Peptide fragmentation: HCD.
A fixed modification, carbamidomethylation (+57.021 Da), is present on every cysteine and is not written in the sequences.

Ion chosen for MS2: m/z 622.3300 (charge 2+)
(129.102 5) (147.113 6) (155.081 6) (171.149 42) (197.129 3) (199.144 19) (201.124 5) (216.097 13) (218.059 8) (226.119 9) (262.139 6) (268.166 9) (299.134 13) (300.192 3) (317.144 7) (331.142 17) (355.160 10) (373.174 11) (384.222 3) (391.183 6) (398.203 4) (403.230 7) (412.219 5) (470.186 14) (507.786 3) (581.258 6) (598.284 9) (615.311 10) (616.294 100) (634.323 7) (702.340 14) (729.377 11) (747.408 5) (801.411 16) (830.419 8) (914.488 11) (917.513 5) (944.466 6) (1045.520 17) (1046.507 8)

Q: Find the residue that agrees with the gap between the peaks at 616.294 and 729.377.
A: Subtraction gives 113.083, which matches the residue mass of leucine or isoleucine (L/I) (113.084).

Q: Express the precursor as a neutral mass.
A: M = (m/z − 1.00728) × 2 = 1242.645 Da.

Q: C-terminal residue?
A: Residue: lysine (K).

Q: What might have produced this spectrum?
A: VVTNTIPQEDK
Certainty: 99%

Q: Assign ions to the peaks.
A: 147.113 -> y1, 262.139 -> y2, 391.183 -> y3, 616.294 -> y5, 729.377 -> y6, 830.419 -> y7, 944.466 -> y8, 1045.520 -> y9, 199.144 -> b2, 300.192 -> b3, 129.102 -> y1-H2O, 373.174 -> y3-H2O, 598.284 -> y5-H2O, 171.149 -> a2, 201.124 -> int VT, 216.097 -> int TN, 226.119 -> int PQ, 299.134 -> int TNT-H2O, 317.144 -> int TNT, 355.160 -> int PQE, 470.186 -> int PQED

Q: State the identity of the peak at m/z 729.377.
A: The identity of the m/z 729.377 peak is y6: the last 6 residues (IPQEDK), charge 1+.